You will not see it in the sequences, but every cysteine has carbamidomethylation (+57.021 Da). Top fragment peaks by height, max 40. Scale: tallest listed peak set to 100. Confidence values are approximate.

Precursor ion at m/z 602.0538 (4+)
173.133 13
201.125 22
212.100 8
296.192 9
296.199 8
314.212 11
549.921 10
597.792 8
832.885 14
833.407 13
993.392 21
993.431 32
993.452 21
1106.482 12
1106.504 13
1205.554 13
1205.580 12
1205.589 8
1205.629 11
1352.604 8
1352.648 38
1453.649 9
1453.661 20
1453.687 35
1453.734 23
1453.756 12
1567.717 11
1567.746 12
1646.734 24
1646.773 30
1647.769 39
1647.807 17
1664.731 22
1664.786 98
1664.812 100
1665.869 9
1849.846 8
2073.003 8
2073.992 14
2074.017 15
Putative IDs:
#1 LSILEANPNTFVLPHHCDAEK	high
Molecular formula: C106H165N29O33S | Error: +0.6 ppm | Measured neutral mass: 2404.186 Da | Stretches of unproven order: L1-S2, L4-E5, A6-N7, P14-K21
Interpreted peaks: y(14) (1664.786) | y(14)-17 (1647.769) | y(11) (1352.648) | y(12) (1453.687) | y(8) (993.431) | y(14)-18 (1646.773) | b(2) (201.125) | y(18)-18 (2073.992) | y(14)^2 (832.885) | y(9) (1106.504) | y(10) (1205.580) | y(13) (1567.746) | b(3) (314.212) | prec-17^4 (597.792) | y(16) (1849.846) | b(3)-18 (296.199)

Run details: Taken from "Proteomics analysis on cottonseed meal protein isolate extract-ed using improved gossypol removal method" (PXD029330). The sample was taken from Gossypium hirsutum. The study developed an alkaline extraction with an acidified ethanol gossypol-removal step to make a cottonseed meal protein isolate fit for human food. Label-free shotgun proteomics compared the isolate before and after gossypol removal, with three biological replicates each. Digestibility fractions from an in vitro pepsin and trypsin/chymotrypsin assay were also profiled. Conditions of this sample: material: cottonseed meal protein isolate; treatment: gossypol removal (phosphoric acid in ethanol). The proteins underwent trypsin digestion. For these measurements the instrument was TripleTOF 6600.